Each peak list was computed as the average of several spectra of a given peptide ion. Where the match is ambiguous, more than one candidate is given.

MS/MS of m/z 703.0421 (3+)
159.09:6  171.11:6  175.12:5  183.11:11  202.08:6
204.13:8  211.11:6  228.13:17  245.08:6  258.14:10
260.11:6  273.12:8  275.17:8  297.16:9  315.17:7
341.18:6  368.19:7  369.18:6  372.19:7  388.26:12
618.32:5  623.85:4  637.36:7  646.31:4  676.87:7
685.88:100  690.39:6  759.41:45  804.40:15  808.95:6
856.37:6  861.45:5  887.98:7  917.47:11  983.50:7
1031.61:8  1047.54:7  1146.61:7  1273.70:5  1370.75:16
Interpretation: LNSAVFPGGQGGPLM(cam)HVIAGK (prob. 65%); LNSAVFPGGQGGPLMH(cam)VIAGK (prob. 20%)
Localization is not certain.
Taxon: Escherichia coli
Marked peaks, assuming the first:
204.13	y2
211.11	b2-NH3
228.13	b2
258.14	y3-NH3
273.12	NSA internal
275.17	y3
297.16	b3-H2O
315.17	b3
368.19	b4-H2O
369.18	b4-NH3
372.19	NSAV internal
388.26	y4

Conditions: The biological source of the sample is Escherichia coli. Peptides were fragmented with HCD.